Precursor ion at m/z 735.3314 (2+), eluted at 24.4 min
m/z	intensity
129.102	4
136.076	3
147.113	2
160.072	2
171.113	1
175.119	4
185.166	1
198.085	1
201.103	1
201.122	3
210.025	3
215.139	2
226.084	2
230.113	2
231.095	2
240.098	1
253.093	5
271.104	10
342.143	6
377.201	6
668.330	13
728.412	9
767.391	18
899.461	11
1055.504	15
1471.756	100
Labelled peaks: y1 +K (147.113); y3 +TE (377.201); y5 +YQ (668.330); y6 +V (767.391); b2 +(+27.99)-NQ (271.104); b3 +A (342.143); y1-18 (129.102); b2-18 (253.093); Imm-Y (136.076)
Best candidate: (+27.99)-NQAETMVYQTEK, probability 0.90
Mods: formylation on the N-terminus; Calculated monoisotopic mass: 1468.6504 Da; Mass error: -1.5 ppm; Order not shown by the fragments: N1-Q2, E4-M6, Y8-Q9, T10-E11

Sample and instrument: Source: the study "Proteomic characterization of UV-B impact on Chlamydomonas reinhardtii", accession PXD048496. Species sampled: Chlamydomonas reinhardtii. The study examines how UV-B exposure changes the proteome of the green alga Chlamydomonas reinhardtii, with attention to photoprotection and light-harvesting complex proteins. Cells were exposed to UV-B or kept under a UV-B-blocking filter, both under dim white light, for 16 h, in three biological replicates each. Sample conditions: material: cells, membrane-enriched pellet; treatment: UV-B; time: 16 h; medium: High Salt Medium. The peptides result from digestion with trypsin. These spectra were measured on Q Exactive HF.